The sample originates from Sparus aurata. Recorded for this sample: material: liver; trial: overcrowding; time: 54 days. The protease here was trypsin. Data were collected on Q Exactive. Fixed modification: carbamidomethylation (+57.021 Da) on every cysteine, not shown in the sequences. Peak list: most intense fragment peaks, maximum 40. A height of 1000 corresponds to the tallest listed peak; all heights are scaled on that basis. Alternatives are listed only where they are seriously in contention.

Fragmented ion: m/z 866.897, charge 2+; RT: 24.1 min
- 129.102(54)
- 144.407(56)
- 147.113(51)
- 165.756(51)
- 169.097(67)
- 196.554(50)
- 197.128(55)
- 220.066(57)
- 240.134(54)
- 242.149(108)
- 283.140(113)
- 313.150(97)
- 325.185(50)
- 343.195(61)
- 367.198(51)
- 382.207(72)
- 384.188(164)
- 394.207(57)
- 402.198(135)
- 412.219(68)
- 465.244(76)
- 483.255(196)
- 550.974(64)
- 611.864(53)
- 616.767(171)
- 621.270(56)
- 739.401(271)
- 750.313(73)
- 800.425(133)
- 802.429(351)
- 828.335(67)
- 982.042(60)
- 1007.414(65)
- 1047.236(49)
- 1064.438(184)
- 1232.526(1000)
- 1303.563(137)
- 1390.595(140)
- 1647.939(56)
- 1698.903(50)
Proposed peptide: AAVTSAPAGGAEETDEEK
Certainty: very high
Next best: none
Elemental formula: C70H113N19O32
Matched intensity: 56%
Backbone bonds with an ion: 9 of 17
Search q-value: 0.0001
Protein's organism: Sparus aurata
Neutral mass: 1731.779 Da
Residues the ladder does not order: A1-V3, P7-A8, G10-E12, T14-E17
Fragment annotation:
- 129.102(54) y_1-H2O
- 144.407(56) none
- 147.113(51) y_1
- 165.756(51) none
- 169.097(67) int(AP)
- 196.554(50) none
- 197.128(55) none
- 220.066(57) none
- 240.134(54) int(APA)
- 242.149(108) b_3
- 283.140(113) int(PAGG)
- 313.150(97) none
- 325.185(50) b_4-H2O
- 343.195(61) b_4
- 367.198(51) none
- 382.207(72) none
- 384.188(164) none
- 394.207(57) none
- 402.198(135) none
- 412.219(68) b_5-H2O
- 465.244(76) none
- 483.255(196) b_6-H2O
- 550.974(64) none
- 611.864(53) none
- 616.767(171) y_12 2+
- 621.270(56) y_5
- 739.401(271) none
- 750.313(73) y_6
- 800.425(133) none
- 802.429(351) none
- 828.335(67) none
- 982.042(60) none
- 1007.414(65) y_9
- 1047.236(49) none
- 1064.438(184) y_10
- 1232.526(1000) y_12
- 1303.563(137) y_13
- 1390.595(140) y_14
- 1647.939(56) none
- 1698.903(50) none